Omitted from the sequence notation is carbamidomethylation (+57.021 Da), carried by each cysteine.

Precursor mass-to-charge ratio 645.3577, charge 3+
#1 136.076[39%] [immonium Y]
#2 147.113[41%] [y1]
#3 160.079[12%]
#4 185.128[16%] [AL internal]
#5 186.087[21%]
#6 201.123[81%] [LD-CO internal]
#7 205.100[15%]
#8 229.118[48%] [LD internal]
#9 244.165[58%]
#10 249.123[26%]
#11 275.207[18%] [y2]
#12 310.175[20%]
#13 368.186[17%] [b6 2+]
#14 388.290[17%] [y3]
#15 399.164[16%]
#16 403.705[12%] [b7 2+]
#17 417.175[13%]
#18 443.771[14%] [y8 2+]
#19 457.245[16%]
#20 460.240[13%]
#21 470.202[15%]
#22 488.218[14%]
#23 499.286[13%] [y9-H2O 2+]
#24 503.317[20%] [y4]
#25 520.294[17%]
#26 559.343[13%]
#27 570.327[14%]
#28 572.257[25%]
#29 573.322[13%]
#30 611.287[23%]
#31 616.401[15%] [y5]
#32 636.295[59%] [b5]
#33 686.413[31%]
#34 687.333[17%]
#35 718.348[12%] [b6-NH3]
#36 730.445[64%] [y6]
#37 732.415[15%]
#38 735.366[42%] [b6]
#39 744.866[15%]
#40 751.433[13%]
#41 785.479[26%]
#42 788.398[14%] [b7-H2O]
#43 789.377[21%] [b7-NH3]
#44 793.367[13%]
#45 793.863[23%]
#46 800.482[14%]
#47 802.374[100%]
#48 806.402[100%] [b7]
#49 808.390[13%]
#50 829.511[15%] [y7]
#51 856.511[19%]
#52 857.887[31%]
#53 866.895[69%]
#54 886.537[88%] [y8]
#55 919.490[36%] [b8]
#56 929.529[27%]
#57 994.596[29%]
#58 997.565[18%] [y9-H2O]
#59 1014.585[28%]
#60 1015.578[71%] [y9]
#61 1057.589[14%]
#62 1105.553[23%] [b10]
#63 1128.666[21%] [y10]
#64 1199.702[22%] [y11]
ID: KTENYVALEGVNLDIKK (confidence 99%)
Monoisotopic mass: 1933.0520 Da
Intensity explained: 53%
Bonds covered: 12 of 16
Precursor neutral mass: 1933.051 Da

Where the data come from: Recorded for this sample: organism: Synechococcus; treatment: cyanophage infection. The digesting enzyme was trypsin. Note that the data were acquired on Q Exactive with HCD fragmentation.